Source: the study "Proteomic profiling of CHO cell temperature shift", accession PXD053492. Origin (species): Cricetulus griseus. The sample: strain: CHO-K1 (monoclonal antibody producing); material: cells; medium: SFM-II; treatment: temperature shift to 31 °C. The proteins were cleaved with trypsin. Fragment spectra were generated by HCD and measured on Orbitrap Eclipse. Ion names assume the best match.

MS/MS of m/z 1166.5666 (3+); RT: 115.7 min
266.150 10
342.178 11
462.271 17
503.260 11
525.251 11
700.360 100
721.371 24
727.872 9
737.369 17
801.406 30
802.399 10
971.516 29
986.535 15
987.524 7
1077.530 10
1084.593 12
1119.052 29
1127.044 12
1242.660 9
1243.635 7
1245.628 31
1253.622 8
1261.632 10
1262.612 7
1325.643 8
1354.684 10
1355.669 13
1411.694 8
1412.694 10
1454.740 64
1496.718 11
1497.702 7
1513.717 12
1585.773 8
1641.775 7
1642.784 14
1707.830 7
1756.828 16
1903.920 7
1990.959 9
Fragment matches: 700.360 -> y6 | 801.406 -> y7 | 971.516 -> y9 | 1084.593 -> y10 | 1242.660 -> y12 | 1454.740 -> y14 | 727.872 -> y14^2 | 1585.773 -> y15 | 1127.044 -> y22^2 | 1261.632 -> y25^2 | 525.251 -> b6 | 721.371 -> b8 | 1077.530 -> b12 | 1245.628 -> b14 | 342.178 -> y6-NH3^2 | 266.150 -> internal-PPA | 462.271 -> internal-PPAPV
Top hit: GAMPPAPVPTGTPAPPGPATM[+15.9949]MPDGTLGLTPPTTER, 75%; or GAMPPAPVPTGTPAPPGPATMM[+15.9949]PDGTLGLTPPTTER, 15%
Protein match: Non-POU domain-containing octamer-binding protein (Nono, A0A8C2L8F1)
Precursor neutral mass: 3496.678 Da